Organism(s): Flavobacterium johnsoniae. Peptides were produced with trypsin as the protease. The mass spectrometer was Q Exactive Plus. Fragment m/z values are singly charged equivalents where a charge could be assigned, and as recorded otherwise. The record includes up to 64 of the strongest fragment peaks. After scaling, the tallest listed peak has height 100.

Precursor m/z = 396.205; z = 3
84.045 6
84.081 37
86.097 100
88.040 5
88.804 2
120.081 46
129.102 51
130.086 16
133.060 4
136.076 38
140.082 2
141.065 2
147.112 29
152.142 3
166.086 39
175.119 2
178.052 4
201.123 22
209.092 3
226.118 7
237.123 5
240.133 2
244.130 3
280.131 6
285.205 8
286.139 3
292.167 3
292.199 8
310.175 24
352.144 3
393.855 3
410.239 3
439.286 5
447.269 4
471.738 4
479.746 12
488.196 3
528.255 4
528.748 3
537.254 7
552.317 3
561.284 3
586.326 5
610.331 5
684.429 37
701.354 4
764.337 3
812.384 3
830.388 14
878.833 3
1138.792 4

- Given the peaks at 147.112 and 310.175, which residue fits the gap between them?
  Gap of 163.063 observed, consistent with residue mass 163.063 for tyrosine (Y).

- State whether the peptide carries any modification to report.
  None.

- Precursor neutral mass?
  Mass (neutral) 1185.593 Da, computed as (m/z − 1.00728) × 3.

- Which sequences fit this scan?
  1. IDKEDYIYK: 99%

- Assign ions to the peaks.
  147.112 is y1+ | 310.175 is y2+ | 586.326 is y4+ | 701.354 is y5+ | 830.388 is y6+ | 479.746 is y7++ | 537.254 is y8++ | 764.337 is b6+ | 129.102 is y1-H2O+ | 130.086 is y1-NH3+ | 292.167 is y2-H2O+ | 812.384 is y6-H2O+ | 528.255 is y8-H2O++ | 528.748 is y8-NH3++ | 201.123 is a2+ | 244.130 is internal-DK | 488.196 is internal-DKED | 84.045 is imm E-H2O | 84.081 is imm K-NH3 | 86.097 is imm L/I | 88.040 is imm D | 136.076 is imm Y

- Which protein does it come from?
  Protein translocase subunit SecA (secA, A0A1M5JL05), residues 601 to 609.